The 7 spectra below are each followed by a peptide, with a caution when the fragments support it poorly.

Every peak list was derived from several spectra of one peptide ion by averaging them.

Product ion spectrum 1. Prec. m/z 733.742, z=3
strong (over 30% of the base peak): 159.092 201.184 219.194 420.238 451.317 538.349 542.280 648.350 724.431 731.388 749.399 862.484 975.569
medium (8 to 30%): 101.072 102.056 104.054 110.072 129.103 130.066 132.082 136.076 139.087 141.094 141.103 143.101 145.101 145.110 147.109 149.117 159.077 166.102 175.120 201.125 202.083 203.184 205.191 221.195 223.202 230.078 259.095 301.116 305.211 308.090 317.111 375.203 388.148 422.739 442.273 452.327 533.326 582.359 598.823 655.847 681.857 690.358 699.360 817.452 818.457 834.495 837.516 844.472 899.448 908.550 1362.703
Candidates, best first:
  [iTRAQ8plex]-DIDTLISNN[Deamidated]ALWSK[iTRAQ8plex] [0.50]
  [iTRAQ8plex]-DIDTLISN[Deamidated]NALWSK[iTRAQ8plex] [0.45]
The peaks do not settle the modification site.
Protein match: Carbonic anhydrase 2 (can, P61517)
Labelled peaks under the best match: immonium W at 159.092, int(IS) at 201.125, int(SN) at 202.083, int(NN[Deamidated]) at 230.078, int(NN[Deamidated]A) at 301.116, whole tag at 305.211, int(SNN[Deamidated]) at 317.111, int(SNN[Deamidated]A) at 388.148, b1 at 420.238, y1 at 451.317, y1 isotope at 452.327, b2 at 533.326, y2 at 538.349, b3 at 648.350, y3 at 724.431, b4-H2O at 731.388, b4 at 749.399, a5 at 834.495, y4 at 837.516, b5-H2O at 844.472, b5 at 862.484, y5 at 908.550, b6 at 975.569, b10 at 1362.703

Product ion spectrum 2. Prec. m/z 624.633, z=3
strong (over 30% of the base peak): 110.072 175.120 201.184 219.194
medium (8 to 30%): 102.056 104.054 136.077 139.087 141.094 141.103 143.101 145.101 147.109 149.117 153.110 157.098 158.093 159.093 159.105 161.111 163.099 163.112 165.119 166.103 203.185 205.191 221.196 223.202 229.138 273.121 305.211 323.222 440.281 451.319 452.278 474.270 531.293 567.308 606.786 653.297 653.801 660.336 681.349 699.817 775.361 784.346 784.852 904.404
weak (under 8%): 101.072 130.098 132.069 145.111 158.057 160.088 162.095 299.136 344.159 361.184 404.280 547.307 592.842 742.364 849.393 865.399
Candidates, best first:
  [iTRAQ8plex]-FDNMREDEGLADR [0.99]
Chemical formula: C70[13C]7H122N23[15N]O28S | Explained intensity: 36% | Protein match: Alkyl hydroperoxide reductase C (ahpC, P0AE08)
Labelled peaks: immonium E at 102.056, immonium M at 104.054, y1-NH3 at 158.093, y1 at 175.120, y2-NH3 at 273.121, whole tag at 305.211, y3-NH3 at 344.159, y3 at 361.184, b1 at 452.278, y4 at 474.270, y5 at 531.293, b2 at 567.308, b7++ at 606.786, y11++ at 653.297, y11++ isotope at 653.801, y6 at 660.336, b3 at 681.349, b9++ at 699.817, y7 at 775.361, b12++ at 849.393, y8 at 904.404

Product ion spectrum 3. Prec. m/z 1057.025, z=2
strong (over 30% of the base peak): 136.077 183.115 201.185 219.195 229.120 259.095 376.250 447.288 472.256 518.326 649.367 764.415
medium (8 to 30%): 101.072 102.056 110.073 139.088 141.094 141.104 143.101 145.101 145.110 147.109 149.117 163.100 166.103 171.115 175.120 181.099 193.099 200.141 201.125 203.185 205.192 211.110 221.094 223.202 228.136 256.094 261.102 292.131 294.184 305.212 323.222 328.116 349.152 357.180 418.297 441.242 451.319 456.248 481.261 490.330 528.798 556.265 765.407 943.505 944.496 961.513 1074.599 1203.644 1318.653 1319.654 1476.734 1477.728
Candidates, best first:
  [iTRAQ8plex]-AAAMNPTLEDTGYQVEV [0.99]
Chemical formula: C84[13C]7H145N22[15N]O32S | Explained intensity: 46% | Protein match: Ribonuclease HI (rnhA, P0A7Y4)
Labelled peaks: immonium Q at 101.072, immonium E at 102.056, immonium Y at 136.077, y2-H2O at 229.120, whole tag at 305.212, int(GYQ) at 349.152, int(QVE) at 357.180, b1 at 376.250, int(PTLE) at 441.242, b2 at 447.288, y4-H2O at 456.248, a3 at 490.330, b3 at 518.326, int(PTLED) at 556.265, b4 at 649.367, b7-H2O at 943.505, b7-H2O isotope at 944.496, b7 at 961.513, b8 at 1074.599, b9 at 1203.644, b10 at 1318.653, b10 isotope at 1319.654, b12 at 1476.734, b12 isotope at 1477.728

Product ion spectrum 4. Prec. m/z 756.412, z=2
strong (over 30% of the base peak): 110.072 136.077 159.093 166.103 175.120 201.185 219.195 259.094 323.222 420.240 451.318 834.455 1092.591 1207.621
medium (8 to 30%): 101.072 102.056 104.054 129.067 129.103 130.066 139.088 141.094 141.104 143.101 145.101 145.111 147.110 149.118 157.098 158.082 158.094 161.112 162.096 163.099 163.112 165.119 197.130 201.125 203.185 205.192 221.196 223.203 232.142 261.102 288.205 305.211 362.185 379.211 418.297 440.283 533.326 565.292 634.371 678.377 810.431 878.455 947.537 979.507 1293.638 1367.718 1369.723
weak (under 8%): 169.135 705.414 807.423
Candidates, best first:
  [iTRAQ8plex]-DLTAEIWFGR [0.99]
Chemical formula: C63[13C]7H106N17[15N]O19 | Explained intensity: 34% | Protein match: Xaa-Pro aminopeptidase (pepP, P15034)
Labelled peaks: immonium E at 102.056, y1-NH3 at 158.094, immonium W at 159.093, y1 at 175.120, y2 at 232.142, whole tag at 305.211, y3-NH3 at 362.185, y3 at 379.211, b1 at 420.240, b2 at 533.326, y4 at 565.292, b3 at 634.371, y5 at 678.377, b4 at 705.414, y6 at 807.423, b5 at 834.455, y7 at 878.455, b6 at 947.537, y8 at 979.507, y9 at 1092.591

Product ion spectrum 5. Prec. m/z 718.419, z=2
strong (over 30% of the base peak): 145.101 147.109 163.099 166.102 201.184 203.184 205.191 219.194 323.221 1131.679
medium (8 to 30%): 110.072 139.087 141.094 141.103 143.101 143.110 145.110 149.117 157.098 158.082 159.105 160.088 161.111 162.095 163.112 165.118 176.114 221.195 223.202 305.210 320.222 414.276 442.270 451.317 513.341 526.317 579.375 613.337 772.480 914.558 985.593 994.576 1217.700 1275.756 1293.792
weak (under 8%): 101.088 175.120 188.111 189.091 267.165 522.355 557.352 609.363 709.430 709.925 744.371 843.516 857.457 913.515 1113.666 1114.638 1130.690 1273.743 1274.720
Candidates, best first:
  [iTRAQ8plex]-HGNMLGAK[iTRAQ8plex] [0.90]
Chemical formula: C48[13C]14H106N18[15N]2O16S | Explained intensity: 13% | Protein match: Alanine--tRNA ligase (alaS, P00957)
Labelled peaks: immonium H at 110.072, whole tag at 305.210, a1 at 414.276, b1 at 442.270, y1 at 451.317, y2 at 522.355, y3 at 579.375, b3 at 613.337, b4 at 744.371, b5 at 857.457, y7 at 994.576

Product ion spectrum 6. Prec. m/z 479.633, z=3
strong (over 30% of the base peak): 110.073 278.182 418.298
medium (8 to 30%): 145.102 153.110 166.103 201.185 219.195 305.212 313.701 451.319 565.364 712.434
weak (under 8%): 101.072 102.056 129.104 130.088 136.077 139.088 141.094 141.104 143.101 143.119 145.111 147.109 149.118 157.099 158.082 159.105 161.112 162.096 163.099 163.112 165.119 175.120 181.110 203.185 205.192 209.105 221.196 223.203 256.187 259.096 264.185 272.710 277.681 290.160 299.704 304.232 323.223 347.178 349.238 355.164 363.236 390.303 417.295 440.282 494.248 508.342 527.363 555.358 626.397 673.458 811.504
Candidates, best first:
  [iTRAQ8plex]-IHAVFGGK[iTRAQ8plex] [0.99]
Chemical formula: C53[13C]14H109N17[15N]2O15 | Explained intensity: 62% | Protein match: Hydrogenase-1 large chain (hyaB, P0ACD8)
Labelled peaks: immonium H at 110.073, int(HA-CO) at 181.110, int(HA) at 209.105, b2++ at 278.182, whole tag at 305.212, b3++ at 313.701, b4++ at 363.236, a1 at 390.303, b1 at 418.298, y1 at 451.319, y2 at 508.342, a2 at 527.363, b2 at 555.358, y3 at 565.364, b3 at 626.397, y4 at 712.434, y5 at 811.504

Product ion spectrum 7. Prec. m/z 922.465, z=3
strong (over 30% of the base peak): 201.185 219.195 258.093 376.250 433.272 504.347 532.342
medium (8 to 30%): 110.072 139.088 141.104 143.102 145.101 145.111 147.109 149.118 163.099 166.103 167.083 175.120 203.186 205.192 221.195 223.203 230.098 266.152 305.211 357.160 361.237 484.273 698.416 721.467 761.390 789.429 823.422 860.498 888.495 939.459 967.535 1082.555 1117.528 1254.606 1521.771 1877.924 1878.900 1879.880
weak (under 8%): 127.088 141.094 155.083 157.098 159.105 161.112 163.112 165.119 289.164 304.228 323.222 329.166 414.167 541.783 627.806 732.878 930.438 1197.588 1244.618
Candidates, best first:
  [iTRAQ8plex]-AGVPC[Carbamidomethyl]VPGSDGPLGDDMDK[iTRAQ8plex]NR [0.99]
Chemical formula: C101[13C]14H189N33[15N]2O39S2 | Explained intensity: 67% | Protein match: Biotin carboxylase (accC, P24182)
Labelled peaks: int(PG-CO) at 127.088, int(PG) at 155.083, int(GV) at 157.098, y1 at 175.120, int(PC[Carbamidomethyl]-CO) at 230.098, int(PC[Carbamidomethyl]) at 258.093, y2 at 289.164, whole tag at 305.211, int(VPC[Carbamidomethyl]) at 357.160, y3++ at 361.237, b1 at 376.250, int(PGSDG) at 414.167, b2 at 433.272, y5++ at 484.273, a3 at 504.347, b3 at 532.342, y6++ at 541.783, y8++ at 627.806, y3 at 721.467, y10++ at 732.878, y11++ at 761.390, b5 at 789.429, a6 at 860.498, b6 at 888.495, y15-H2O++ at 930.438, y15++ at 939.459, y5 at 967.535, y6 at 1082.555, y18++ at 1117.528, y7 at 1197.588, b10 at 1244.618, y8 at 1254.606, y11 at 1521.771, y15 at 1877.924, y15 isotope at 1878.900, y15 2nd isotope at 1879.880

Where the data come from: This one is from Escherichia coli. Spectra were acquired by HCD fragmentation.